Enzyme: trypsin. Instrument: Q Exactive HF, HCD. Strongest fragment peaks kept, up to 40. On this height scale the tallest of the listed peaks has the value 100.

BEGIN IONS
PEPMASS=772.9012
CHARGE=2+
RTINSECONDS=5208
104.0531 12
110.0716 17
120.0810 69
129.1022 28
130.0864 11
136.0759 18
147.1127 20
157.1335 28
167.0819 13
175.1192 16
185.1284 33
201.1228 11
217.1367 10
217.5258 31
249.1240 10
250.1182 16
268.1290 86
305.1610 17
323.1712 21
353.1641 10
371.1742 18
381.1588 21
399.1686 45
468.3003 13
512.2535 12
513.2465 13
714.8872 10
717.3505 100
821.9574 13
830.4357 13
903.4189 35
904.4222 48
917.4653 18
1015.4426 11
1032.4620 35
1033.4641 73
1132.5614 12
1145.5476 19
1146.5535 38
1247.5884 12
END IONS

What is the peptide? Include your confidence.
ALLDSQSIPTDWAK
Probability: 99%

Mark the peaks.
m/z 129.1022: y1-H2O
m/z 130.0864: y1-NH3
m/z 147.1127: y1
m/z 157.1335: a2
m/z 185.1284: b2
m/z 201.1228: y2-NH3
m/z 717.3505: y6
m/z 830.4357: y7
m/z 917.4653: y8
m/z 1132.5614: y10
m/z 1247.5884: y11

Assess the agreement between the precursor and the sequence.
The m/z calculates to 772.9014, so the error is -0.2 ppm.